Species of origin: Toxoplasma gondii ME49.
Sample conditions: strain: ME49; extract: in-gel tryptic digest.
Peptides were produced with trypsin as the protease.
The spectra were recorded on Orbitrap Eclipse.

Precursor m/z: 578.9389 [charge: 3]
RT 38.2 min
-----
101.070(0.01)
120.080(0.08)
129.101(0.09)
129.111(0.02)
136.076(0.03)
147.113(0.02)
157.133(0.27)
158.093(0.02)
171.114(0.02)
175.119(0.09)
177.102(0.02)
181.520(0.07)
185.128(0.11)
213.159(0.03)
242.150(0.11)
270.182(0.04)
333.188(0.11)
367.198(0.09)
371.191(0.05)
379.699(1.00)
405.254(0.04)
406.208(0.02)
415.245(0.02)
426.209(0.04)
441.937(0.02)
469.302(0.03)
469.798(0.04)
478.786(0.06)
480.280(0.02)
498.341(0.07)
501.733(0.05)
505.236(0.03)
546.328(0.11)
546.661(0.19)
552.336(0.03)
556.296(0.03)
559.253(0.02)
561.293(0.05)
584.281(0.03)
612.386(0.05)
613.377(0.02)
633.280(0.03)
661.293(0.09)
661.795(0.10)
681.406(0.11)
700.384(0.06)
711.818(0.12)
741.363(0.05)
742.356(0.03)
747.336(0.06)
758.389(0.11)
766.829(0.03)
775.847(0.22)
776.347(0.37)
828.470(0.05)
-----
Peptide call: ALGATGFDEDPRGDSAR [0.99]
Elemental formula: C71H111N23O28
Theoretical neutral mass: 1733.7969 Da
Precursor mass error: -1.2 ppm
Backbone bonds with an ion: 10 of 16
Protein match: RNA helicase (TGME49_233520, A0A125YS58)
Position in protein: 15-31
Annotated peaks:
379.699,y7(2+)
776.347,y15(2+) 13C
157.133,a2
775.847,y15(2+)
711.818,y13(2+)
242.150,b3
333.188,y3
758.389,y7
185.128,b2
661.795,y12(2+) 13C
175.119,y1
661.293,y12(2+)
120.080,imm(F)
747.336,y14(2+)
741.363,y7-NH3
501.733,y9(2+)
426.209,int DPRG
505.236,y5
584.281,int PRGDSA
171.114,int LG
559.253,y10(2+)
158.093,y1-NH3